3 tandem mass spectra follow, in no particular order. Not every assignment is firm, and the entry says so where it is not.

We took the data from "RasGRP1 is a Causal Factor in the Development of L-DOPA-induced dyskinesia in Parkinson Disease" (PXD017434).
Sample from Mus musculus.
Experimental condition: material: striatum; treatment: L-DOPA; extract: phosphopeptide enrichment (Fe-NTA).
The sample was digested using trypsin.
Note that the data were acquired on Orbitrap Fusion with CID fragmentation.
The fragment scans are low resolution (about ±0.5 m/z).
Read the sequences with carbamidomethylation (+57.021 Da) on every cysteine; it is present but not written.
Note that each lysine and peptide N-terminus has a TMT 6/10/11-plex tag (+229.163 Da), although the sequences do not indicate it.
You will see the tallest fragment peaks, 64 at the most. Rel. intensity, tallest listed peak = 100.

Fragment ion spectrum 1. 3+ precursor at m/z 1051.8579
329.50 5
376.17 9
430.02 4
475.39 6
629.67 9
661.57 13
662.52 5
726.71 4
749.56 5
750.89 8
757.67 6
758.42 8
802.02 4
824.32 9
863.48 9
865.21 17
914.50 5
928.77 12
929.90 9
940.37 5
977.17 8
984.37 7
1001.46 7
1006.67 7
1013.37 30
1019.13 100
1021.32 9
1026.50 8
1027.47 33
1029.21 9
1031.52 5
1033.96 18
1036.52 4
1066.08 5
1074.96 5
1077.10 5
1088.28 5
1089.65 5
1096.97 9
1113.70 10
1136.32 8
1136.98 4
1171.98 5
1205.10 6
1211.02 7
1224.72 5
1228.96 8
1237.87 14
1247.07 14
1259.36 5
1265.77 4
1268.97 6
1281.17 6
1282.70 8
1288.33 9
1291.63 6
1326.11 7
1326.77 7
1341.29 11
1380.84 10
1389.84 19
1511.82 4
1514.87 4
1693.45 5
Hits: {"KVAELEEEQSQGS[Phospho]SSYSDWVK": "50%", "KVAELEEEQSQGSS[Phospho]SYSDWVK": "35%", "KVAELEEEQSQGSSS[Phospho]YSDWVK": "5%", "KVAELEEEQS[Phospho]QGSSSYSDWVK": "5%"}
Too few site-determining ions to place the modification firmly.
Protein's organism: Mus musculus
Precursor neutral mass: 3152.552 Da
Identified fragments (first sequence): 376.17 [y1+], 475.39 [y2+], 629.67 [b7++], 661.57 [y3+], 662.52 [y3+ M+1], 757.67 [b3+], 863.48 [y5+], 928.77 [b13-H3PO4++], 1013.37 [y15++], 1019.13 [precursor-H3PO4+++], 1021.32 [b14++], 1026.50 [y6+], 1029.21 [y16-H3PO4++], 1096.97 [b16-H3PO4++], 1113.70 [y7+], 1247.07 [b18++], 1326.77 [y10-H3PO4+], 1380.84 [b20-H2O++], 1389.84 [b20++], 1514.87 [b9+]

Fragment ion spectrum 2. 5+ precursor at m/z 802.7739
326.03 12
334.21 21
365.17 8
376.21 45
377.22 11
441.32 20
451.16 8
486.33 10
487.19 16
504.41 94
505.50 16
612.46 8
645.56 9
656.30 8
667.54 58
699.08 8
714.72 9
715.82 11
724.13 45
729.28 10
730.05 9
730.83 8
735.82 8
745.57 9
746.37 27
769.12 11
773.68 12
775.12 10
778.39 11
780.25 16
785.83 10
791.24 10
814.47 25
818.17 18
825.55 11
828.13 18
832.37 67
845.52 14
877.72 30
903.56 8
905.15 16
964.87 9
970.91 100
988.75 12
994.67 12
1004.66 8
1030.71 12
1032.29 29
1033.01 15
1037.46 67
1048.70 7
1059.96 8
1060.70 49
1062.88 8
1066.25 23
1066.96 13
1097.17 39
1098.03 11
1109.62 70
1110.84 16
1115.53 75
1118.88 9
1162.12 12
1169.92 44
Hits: {"AELEEMEEVHPS[Phospho]DEEEEETKAESFYQK": "90%"}
PTMs: phosphorylation on S12
Calculated monoisotopic mass: 4008.8320 Da
Precursor mass error: +0.3 ppm
Protein's organism: Mus musculus
Precursor neutral mass: 4008.833 Da
Identified fragments: 334.21 [y3++], 376.21 [y1+], 377.22 [y1+ M+1], 486.33 [y2-H2O+], 504.41 [y2+], 505.50 [y2+ M+1], 667.54 [y3+], 735.82 [y14+++], 814.47 [y4+], 903.56 [b13++], 1004.66 [b22-H3PO4+++], 1030.71 [y6+], 1037.46 [b22+++], 1097.17 [b16++], 1115.53 [b24+++], 1169.92 [b25+++]

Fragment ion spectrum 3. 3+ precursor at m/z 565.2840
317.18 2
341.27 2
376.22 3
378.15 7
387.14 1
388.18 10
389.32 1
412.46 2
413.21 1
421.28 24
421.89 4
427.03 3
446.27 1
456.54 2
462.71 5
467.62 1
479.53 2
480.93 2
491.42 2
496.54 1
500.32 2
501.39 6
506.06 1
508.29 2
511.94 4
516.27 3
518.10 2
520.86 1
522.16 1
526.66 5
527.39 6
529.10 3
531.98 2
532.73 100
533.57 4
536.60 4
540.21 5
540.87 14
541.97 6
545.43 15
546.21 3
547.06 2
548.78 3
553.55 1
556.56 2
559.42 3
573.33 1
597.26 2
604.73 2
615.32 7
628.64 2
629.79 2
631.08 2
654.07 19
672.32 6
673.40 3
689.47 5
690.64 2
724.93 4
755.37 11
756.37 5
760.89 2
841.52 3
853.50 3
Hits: {"EAELT[Phospho]PENIAAAR": "99%"}
PTMs: phosphorylation on T5
Calculated monoisotopic mass: 1692.8287 Da
Precursor mass error: +0.9 ppm
Protein's organism: Mus musculus
Precursor neutral mass: 1692.830 Da
Identified fragments: 388.18 [y4+], 389.32 [y4+ M+1], 421.28 [y8++], 491.42 [b7-H3PO4++], 501.39 [y5+], 511.94 [y9++], 532.73 [precursor-H3PO4+++], 615.32 [y6+], 654.07 [b9++], 672.32 [b4+], 673.40 [b4+ M+1], 755.37 [b5-H3PO4+], 756.37 [b5-H3PO4+ M+1], 841.52 [y8+], 853.50 [b5+]